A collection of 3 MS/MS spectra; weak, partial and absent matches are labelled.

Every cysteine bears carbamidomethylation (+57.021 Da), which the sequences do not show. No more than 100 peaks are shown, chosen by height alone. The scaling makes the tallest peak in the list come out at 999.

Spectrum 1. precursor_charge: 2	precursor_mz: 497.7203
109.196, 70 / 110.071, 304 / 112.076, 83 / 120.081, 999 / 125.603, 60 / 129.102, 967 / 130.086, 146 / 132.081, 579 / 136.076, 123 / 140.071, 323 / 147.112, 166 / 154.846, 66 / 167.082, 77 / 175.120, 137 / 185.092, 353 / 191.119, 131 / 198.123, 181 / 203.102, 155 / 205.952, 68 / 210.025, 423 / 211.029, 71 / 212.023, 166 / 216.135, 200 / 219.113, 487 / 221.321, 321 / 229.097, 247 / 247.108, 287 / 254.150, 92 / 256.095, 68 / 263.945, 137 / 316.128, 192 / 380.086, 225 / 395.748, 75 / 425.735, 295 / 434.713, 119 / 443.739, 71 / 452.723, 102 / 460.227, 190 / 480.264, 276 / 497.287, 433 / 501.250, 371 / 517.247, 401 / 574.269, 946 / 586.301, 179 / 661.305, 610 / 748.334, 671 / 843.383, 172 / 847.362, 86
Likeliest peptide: unidentified

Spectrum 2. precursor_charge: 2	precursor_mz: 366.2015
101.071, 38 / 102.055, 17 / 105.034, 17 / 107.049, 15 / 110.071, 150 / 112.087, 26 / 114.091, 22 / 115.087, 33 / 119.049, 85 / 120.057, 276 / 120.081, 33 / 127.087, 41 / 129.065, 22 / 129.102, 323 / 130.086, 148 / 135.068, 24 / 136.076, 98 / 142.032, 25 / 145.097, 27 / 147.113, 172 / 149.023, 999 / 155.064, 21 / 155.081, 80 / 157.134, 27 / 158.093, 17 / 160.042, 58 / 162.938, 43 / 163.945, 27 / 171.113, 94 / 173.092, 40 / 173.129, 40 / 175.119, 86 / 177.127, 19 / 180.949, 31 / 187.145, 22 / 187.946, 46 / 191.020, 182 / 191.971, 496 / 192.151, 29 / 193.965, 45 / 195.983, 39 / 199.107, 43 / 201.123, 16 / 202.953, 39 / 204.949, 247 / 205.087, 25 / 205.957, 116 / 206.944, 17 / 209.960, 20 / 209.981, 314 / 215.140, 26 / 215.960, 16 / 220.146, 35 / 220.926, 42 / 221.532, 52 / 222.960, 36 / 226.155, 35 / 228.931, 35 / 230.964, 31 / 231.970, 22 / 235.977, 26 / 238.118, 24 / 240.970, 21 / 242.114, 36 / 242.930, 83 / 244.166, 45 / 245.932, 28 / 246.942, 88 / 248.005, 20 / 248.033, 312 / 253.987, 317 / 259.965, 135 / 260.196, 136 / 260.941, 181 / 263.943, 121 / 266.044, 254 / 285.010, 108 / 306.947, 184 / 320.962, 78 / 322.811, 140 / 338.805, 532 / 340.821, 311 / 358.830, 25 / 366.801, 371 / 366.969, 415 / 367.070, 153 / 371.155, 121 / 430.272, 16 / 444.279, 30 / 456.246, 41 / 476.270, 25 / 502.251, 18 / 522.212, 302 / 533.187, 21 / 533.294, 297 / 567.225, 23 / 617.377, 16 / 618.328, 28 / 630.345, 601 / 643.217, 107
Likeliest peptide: TPGSELK - 0.80
Interpreted peaks: 102.06 = imm. E, 129.10 = y1-H2O, 130.09 = y1-NH3, 147.11 = y1, 171.11 = a2, 199.11 = b2, 238.12 = b3-H2O, 260.20 = y2, 476.27 = y4, 533.29 = y5, 630.35 = y6

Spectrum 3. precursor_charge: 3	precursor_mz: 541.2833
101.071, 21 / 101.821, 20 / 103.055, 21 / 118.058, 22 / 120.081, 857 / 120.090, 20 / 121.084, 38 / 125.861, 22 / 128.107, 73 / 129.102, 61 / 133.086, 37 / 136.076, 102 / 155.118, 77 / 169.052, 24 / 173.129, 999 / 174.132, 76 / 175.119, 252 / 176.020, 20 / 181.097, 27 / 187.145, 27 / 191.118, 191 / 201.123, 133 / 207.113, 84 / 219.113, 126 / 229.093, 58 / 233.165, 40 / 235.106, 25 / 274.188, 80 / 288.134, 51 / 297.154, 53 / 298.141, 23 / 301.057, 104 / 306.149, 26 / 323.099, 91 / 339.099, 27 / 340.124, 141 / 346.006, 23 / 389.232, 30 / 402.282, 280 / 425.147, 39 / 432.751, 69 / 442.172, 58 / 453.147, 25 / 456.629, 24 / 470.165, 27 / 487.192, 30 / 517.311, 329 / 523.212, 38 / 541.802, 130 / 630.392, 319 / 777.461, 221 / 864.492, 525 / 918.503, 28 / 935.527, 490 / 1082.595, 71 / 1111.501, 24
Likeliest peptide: unknown

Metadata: The enzyme used for digestion was trypsin. The data come from Orbitrap Fusion. Where isotope peaks gave a fragment's charge, it was converted to its singly charged m/z.